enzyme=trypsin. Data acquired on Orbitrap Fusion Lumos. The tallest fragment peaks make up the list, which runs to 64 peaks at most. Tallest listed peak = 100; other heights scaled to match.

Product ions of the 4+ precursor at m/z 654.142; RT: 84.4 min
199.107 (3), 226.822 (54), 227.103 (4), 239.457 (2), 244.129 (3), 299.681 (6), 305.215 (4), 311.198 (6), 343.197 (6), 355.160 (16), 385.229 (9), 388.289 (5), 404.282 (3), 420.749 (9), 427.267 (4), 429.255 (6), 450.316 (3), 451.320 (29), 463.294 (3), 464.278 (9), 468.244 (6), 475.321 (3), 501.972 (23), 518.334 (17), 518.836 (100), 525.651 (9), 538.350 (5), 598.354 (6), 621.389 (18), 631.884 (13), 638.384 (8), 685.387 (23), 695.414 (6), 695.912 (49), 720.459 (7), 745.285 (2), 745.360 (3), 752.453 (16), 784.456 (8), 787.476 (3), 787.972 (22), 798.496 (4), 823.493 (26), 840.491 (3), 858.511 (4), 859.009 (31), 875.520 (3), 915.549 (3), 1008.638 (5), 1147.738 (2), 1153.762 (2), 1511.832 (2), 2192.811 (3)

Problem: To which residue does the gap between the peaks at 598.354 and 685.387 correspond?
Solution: That is a gap of 87.033, so it matches serine (S) (residue mass 87.032).

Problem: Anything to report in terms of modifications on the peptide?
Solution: Yes: a TMTpro tag on the N-terminus, a TMTpro tag on K4, oxidation on M15 and a TMTpro tag on K16.

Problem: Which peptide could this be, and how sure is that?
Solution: (tmtpro)-GELK(tmtpro)PEQLAAALVSM(ox)K(tmtpro)
Reliability: confident, 99%

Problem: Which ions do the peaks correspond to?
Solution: 518.836 (b4(2+)), 695.912 (b7(2+)), 859.009 (b11(2+)), 451.320 (y1), 823.493 (b10(2+)), 685.387 (y3), 787.972 (b9(2+)), 621.389 (y3-CH4SO), 355.160 (int. PEQ), 752.453 (b8(2+)), 631.884 (b6(2+)), 784.456 (y4), 720.459 (y4-CH4SO), 311.198 (y3-CH4SO(2+)), 598.354 (y2), 299.681 (y2(2+)), 468.244 (int. PEQL), 343.197 (y3(2+)), 227.103 (int. PE), 305.215 (intact tag), 915.549 (b12(2+)), 199.107 (int. PE-CO)